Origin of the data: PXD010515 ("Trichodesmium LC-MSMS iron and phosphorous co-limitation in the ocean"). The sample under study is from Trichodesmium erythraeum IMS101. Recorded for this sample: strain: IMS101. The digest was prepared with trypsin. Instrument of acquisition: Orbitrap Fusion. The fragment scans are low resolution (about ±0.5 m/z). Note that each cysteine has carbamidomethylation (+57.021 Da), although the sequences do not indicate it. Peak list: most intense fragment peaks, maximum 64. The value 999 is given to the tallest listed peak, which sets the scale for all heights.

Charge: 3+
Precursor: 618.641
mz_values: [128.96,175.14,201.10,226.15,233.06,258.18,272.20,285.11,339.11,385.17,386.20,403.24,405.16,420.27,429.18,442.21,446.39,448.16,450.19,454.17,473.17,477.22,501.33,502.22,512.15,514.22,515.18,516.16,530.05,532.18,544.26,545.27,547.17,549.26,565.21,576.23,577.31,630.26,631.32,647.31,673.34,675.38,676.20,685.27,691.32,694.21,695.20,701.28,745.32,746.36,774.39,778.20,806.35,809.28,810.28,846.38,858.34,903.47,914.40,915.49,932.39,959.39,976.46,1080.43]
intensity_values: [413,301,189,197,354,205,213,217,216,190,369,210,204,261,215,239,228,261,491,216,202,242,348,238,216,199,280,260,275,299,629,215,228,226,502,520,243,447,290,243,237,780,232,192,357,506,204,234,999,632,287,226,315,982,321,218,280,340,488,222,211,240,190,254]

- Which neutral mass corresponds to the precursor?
  1852.901 Da, which is the difference m/z − 1.00728 multiplied by 3.

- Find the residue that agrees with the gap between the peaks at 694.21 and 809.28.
  The gap is 115.07, which matches aspartate (D), residue mass 115.03.

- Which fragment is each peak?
  175.14 = y1 +R; 450.19 = y4 +GM(ox)A; 565.21 = y5 +D; 694.21 = y6 +E; 809.28 = y7 +D; 405.16 = y7^2+; 512.15 = y9^2+ +TI; 1080.43 = y10 +G; 420.27 = b4; 477.22 = b5 +G; 576.23 = b6 +V; 675.38 = b7 +V; 774.39 = b8 +V; 932.39 = b10 +GT; 547.17 = y5-H2O; 577.31 = b6 M+1; 695.20 = y6 M+1; 810.28 = y7 M+1

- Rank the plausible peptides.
  KYGAGVVVGTIDEDGM(ox)AR (0.99)